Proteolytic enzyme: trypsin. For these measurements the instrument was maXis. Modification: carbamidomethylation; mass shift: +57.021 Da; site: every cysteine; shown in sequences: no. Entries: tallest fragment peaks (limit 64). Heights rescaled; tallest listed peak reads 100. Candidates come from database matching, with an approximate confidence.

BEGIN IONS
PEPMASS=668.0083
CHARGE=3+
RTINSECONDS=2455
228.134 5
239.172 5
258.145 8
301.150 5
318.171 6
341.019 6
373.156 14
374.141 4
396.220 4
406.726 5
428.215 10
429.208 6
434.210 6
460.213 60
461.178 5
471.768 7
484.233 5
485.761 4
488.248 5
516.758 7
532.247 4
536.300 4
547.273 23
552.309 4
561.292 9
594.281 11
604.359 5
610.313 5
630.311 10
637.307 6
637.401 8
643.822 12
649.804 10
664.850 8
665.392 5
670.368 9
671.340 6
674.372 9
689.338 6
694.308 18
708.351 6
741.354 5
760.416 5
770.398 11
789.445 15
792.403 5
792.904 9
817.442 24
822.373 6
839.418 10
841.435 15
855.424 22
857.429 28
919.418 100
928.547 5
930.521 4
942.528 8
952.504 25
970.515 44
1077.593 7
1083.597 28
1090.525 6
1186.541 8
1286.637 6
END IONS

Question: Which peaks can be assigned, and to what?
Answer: 547.273 is y5 | 694.308 is y6 | 822.373 is y7 | 919.418 is y8 | 460.213 is y8++ | 516.758 is y9++ | 536.300 is b4 | 770.398 is b6 | 857.429 is b7 | 970.515 is b8 | 485.761 is b8++ | 1083.597 is b9 | 841.435 is b14++ | 630.311 is y6-CH4SO | 855.424 is y8-CH4SO | 428.215 is y8-CH4SO++ | 1286.637 is y12-NH3 | 643.822 is y12-NH3++ | 839.418 is b7-H2O | 952.504 is b8-H2O | 373.156 is int PQM[Oxidation] | 374.141 is int M[Oxidation]PE

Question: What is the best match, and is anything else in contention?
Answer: WVLHYASLLPQM[Oxidation]PESSK
Confidence: almost certain, 99%
Alternative assignments: -

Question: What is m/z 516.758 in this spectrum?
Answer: The peak at m/z 516.758 comes from y9++, that is, the last 9 residues (LPQMPESSK), charge 2+.

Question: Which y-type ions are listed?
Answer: y5, y6, y7, y8 and y9.